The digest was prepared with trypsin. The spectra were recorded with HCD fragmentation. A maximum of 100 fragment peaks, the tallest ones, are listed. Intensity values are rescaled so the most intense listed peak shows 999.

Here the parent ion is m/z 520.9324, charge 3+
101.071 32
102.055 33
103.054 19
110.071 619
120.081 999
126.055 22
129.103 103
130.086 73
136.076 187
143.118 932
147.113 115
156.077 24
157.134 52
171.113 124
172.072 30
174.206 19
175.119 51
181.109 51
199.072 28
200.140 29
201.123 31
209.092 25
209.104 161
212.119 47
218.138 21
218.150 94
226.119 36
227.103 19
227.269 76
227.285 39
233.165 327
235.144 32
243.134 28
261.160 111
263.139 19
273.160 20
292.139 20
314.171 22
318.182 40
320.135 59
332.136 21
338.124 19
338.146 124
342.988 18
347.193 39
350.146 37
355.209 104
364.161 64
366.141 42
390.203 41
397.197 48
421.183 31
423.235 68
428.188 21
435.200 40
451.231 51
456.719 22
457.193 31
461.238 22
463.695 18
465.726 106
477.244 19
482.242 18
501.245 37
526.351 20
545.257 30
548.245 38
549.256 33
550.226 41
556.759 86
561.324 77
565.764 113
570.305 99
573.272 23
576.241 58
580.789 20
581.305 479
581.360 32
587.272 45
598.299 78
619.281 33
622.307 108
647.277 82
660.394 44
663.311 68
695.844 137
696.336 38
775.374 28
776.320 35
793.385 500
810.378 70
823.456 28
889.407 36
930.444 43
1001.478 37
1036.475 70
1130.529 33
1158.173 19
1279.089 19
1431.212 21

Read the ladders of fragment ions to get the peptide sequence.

The neutral mass calculated from the precursor m/z 520.9324 and charge 3+ is 1559.775 Da.

y ladder as read from the C-terminus, with water plus a proton (19.018) as the base:
y1 147.113: +128.095 = K
y2 218.150: +71.037 = A
y3 355.209: +137.059 = H
y5 581.305: +226.096 = a gap that fits E + P (order open)
y6 696.336: +115.031 = D
y7 793.385: +97.049 = P
y8 930.444: +137.059 = H
y9 1001.478: +71.034 = A
y10 1130.529: +129.051 = E
Beyond the last y ion, up to the whole peptide (MH+): 430.25 = a stretch of undetermined residues

The b-ion series, read from the N-terminus, with a start of 1.007 (one proton):
b2 171.113: +170.106 = a gap that fits A + V, or G + L/I (order open)
b3 318.182: +147.069 = F

Across the two ladders, b 318.182 to the complement of y 1130.529: 113.08 = L/I

What the steps support is <170.106>FLEAHPD<226.096>HAK; they leave the rest open. Any L could be I.

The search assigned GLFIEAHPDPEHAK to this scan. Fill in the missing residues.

GL weighs 170.106, for the gap of 170.106.
PE weighs 226.095, for the gap of 226.096.
Total: 1559.773 Da calculated, 1559.775 Da from the precursor.

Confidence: secure, 99%
What each peak is:
m/z 102.055: immonium E
m/z 110.071: immonium H
m/z 120.081: immonium F
m/z 129.103: y1-H2O
m/z 130.086: y1-NH3
m/z 143.118: a2
m/z 147.113: y1
m/z 171.113: b2
m/z 181.109: int AH-CO
m/z 200.140: y2-H2O
m/z 201.123: y2-NH3
m/z 209.092: int PE-H2O
m/z 209.104: int AH
m/z 218.150: y2
m/z 227.103: int PE
m/z 233.165: int LF-CO
m/z 243.134: int IE
m/z 261.160: int LF
m/z 314.171: int IEA
m/z 318.182: b3
m/z 320.135: int EAH-H2O
m/z 338.146: int EAH
m/z 350.146: int HPD
m/z 355.209: y3
m/z 364.161: int PEH
m/z 390.203: int FIE
m/z 397.197: y7²⁺
m/z 421.183: int AHPD
m/z 435.200: int EAHP
m/z 451.231: int IEAH
m/z 456.719: y8-H2O²⁺
m/z 461.238: int FIEA
m/z 465.726: y8²⁺
m/z 501.245: y9²⁺
m/z 556.759: y10-H2O²⁺
m/z 565.764: y10²⁺
m/z 576.241: int PDPEH
m/z 581.305: y5
m/z 622.307: y11²⁺
m/z 647.277: int PDPEHA
m/z 695.844: y12²⁺
m/z 696.336: y6
m/z 775.374: y7-H2O
m/z 793.385: y7
m/z 930.444: y8
m/z 1001.478: y9
m/z 1130.529: y10